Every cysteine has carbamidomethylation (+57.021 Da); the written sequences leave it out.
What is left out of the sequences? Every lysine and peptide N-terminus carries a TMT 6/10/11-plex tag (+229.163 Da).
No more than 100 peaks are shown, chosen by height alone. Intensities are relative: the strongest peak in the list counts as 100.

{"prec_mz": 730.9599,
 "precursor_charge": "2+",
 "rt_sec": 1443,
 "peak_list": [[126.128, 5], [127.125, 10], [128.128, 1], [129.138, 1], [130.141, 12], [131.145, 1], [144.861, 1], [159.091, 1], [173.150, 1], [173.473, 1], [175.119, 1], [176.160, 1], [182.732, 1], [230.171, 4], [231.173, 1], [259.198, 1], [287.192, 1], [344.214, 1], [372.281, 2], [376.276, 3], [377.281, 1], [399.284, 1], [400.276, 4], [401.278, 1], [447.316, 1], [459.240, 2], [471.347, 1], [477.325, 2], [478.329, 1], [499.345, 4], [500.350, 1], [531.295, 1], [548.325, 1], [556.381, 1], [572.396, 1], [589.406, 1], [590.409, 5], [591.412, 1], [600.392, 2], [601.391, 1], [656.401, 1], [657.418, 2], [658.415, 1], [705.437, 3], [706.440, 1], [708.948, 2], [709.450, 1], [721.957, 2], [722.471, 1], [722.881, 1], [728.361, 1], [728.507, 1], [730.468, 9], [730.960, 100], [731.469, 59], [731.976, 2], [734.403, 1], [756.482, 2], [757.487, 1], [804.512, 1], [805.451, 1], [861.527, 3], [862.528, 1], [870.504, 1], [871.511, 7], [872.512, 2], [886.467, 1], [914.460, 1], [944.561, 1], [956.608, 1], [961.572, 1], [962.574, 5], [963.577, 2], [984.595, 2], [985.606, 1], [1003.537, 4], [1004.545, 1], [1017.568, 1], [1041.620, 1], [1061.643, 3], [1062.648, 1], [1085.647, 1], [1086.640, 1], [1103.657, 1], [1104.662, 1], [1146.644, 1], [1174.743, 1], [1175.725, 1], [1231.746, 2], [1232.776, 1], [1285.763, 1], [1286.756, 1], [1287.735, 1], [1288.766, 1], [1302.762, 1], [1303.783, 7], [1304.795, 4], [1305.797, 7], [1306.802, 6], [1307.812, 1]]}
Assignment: GLVTGVDITK (prob. 99%)
PTMs: only the fixed ones | Calculated monoisotopic mass: 1459.9016 Da | Matched intensity: 62% | Protein match: Peptidase C1A papain C-terminal domain-containing protein (CHLRE_01g010832v5, A0A2K3E5G0) | Residues whose order the peaks leave open: none
Ions assigned: 126.128 -> reporter, 127.125 -> reporter, 128.128 -> reporter, 129.138 -> reporter, 130.141 -> reporter, 131.145 -> reporter, 230.171 -> whole tag, 231.173 -> whole tag isotope, 259.198 -> a1, 287.192 -> b1, 372.281 -> a2, 376.276 -> y1, 377.281 -> y1 isotope, 400.276 -> b2, 401.278 -> b2 isotope, 471.347 -> a3, 477.325 -> y2, 478.329 -> y2 isotope, 499.345 -> b3, 500.350 -> b3 isotope, 572.396 -> y3-H2O, 590.409 -> y3, 591.412 -> y3 isotope, 600.392 -> b4, 601.391 -> b4 isotope, 657.418 -> b5, 705.437 -> y4, 706.440 -> y4 isotope, 721.957 -> precursor-H2O++, 730.960 -> precursor++, 756.482 -> b6, 757.487 -> b6 isotope, 804.512 -> y5, 861.527 -> y6, 862.528 -> y6 isotope, 871.511 -> b7, 872.512 -> b7 isotope, 944.561 -> y7-H2O, 962.574 -> y7, 963.577 -> y7 isotope, 984.595 -> b8, 985.606 -> b8 isotope, 1061.643 -> y8, 1062.648 -> y8 isotope, 1085.647 -> b9

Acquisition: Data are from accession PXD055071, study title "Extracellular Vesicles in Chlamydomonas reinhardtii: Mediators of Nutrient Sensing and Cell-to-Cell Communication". The analysed material came from Chlamydomonas reinhardtii. Sample details: material: extracellular vesicles from culture medium. The sample was digested using trypsin. The spectra come from Orbitrap Fusion, and fragmentation was by HCD.